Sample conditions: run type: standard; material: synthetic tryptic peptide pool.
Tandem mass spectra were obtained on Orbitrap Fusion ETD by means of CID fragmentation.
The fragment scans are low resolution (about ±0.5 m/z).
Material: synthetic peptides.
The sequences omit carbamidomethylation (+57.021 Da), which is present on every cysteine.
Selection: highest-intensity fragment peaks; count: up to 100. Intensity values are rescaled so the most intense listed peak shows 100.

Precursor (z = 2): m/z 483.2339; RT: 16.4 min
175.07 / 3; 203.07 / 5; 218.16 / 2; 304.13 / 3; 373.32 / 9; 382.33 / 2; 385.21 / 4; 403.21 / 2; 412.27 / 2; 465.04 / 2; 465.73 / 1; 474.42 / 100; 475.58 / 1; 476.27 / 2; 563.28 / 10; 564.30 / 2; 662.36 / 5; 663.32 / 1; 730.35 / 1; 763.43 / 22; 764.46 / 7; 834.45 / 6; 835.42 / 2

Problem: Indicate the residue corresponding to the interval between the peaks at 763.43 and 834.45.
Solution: The step is 71.02; alanine (A) has residue mass 71.04 and matches it.

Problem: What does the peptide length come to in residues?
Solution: 9 residues long.

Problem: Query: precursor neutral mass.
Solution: 964.453 Da. Working: subtract the proton mass 1.00728 from the m/z, then multiply by 2.

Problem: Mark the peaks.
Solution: {"218.16": "y2 +AK", "563.28": "y5 +SEE", "662.36": "y6 +V", "763.43": "y7 +T", "834.45": "y8 +A", "203.07": "b2 +MA", "304.13": "b3 +T", "403.21": "b4 +V", "373.32": "y7-H2O(2+)", "385.21": "b4-H2O", "730.35": "b7-H2O", "175.07": "a2", "474.42": "p-H2O(2+)", "564.30": "y5 M+1", "663.32": "y6 M+1", "764.46": "y7 M+1", "835.42": "y8 M+1"}

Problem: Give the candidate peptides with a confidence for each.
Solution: MATVSEEAK
Confidence: 0.99
Runners-up: none

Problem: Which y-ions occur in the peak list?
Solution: y2, y5, y6, y7 and y8.